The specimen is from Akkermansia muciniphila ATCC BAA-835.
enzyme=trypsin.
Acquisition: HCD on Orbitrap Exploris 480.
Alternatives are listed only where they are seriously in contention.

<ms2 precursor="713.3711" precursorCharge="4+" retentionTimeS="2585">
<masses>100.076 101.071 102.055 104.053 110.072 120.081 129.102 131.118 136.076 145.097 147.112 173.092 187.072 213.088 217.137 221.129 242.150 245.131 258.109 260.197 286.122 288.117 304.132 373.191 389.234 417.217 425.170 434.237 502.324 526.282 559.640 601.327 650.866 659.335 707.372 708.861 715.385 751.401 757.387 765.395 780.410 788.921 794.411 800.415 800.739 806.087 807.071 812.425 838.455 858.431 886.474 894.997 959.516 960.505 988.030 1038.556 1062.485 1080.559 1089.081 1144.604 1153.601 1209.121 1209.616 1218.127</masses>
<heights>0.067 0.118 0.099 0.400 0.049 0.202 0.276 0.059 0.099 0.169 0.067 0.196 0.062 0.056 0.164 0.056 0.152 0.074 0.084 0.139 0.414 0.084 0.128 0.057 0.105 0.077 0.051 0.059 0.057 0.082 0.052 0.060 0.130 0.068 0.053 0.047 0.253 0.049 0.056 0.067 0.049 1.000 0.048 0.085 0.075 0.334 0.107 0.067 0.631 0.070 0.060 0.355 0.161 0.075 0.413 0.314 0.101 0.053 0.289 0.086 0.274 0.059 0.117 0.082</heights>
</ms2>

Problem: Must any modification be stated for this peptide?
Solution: Nope.

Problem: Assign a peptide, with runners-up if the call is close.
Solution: ATMLQETTGELVFEVDRDANKIEIK (confident, 99%)

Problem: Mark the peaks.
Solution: {"y1 +K": 147.112, "y2 +I": 260.197, "y4 +IE": 502.324, "y10(2+)": 601.327, "y11(2+) +V": 650.866, "y12(2+) +E": 715.385, "y13(2+) +F": 788.921, "y13(3+)": 526.282, "y14(2+) +V": 838.455, "y15(2+) +L": 894.997, "y16(2+) +E": 959.516, "y17(2+) +G": 988.030, "y18(2+) +T": 1038.556, "y19(2+) +T": 1089.081, "y20(2+) +E": 1153.601, "b2 +AT": 173.092, "b3 +M": 304.132, "b4 +L": 417.217, "b10": 1062.485, "y1-H2O": 129.102, "y13-NH3(2+)": 780.410, "y15-NH3(2+)": 886.474, "y19-NH3(2+)": 1080.559, "y20-H2O(2+)": 1144.604, "y21-NH3(2+)": 1209.121, "b3-H2O": 286.122, "a2": 145.097, "p-H2O(4+)": 708.861, "int GE": 187.072, "int ML-CO": 217.137, "int LQ": 242.150, "int ML": 245.131, "int QE": 258.109, "int TGE": 288.117, "int MLQ": 373.191, "imm(Q)": 101.071, "imm(E)": 102.055, "imm(M)": 104.053, "imm(F)": 120.081, "y21-NH3(2+) M+1": 1209.616}